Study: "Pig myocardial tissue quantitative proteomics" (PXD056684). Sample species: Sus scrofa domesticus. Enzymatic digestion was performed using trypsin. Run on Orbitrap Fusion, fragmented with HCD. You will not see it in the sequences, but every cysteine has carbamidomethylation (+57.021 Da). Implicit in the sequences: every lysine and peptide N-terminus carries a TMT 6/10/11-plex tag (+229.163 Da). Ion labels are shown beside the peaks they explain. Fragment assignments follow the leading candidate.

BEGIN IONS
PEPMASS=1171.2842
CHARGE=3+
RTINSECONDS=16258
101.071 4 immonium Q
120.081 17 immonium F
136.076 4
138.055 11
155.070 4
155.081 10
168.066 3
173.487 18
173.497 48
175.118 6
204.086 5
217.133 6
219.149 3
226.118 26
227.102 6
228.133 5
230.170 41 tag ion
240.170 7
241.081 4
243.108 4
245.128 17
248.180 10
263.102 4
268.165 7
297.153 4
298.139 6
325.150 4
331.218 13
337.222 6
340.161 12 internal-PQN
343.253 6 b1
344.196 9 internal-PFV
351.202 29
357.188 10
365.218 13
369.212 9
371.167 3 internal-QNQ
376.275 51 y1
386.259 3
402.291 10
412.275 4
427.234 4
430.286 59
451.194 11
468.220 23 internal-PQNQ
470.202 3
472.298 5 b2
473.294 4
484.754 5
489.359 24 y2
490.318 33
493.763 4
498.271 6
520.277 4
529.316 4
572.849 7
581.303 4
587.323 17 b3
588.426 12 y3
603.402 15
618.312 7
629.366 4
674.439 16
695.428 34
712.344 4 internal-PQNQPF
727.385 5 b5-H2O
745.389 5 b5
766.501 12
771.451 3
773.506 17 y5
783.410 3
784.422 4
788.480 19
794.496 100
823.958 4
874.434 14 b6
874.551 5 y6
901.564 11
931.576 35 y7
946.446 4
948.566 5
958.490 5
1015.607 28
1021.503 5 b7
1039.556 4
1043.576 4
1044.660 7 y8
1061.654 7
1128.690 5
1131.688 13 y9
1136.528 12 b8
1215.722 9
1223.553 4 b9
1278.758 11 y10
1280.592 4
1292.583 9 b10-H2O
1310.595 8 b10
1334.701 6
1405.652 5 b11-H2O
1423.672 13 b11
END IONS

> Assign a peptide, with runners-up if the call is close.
{"LEDGTEFDSSLPQNQPFVFSLGTGQVIK": "confident"}
Looks chimeric with: TVPPAVPGITFLSGGQSEEEASINLNAINK (3+), giving b2 430.286, y2 490.318, y3 603.402, y4 674.439, b5 695.428, y5 788.480, b6 794.496, y6 901.564, b8 948.566, y7 1015.607, b9 1061.654, y8 1128.690, y9 1215.722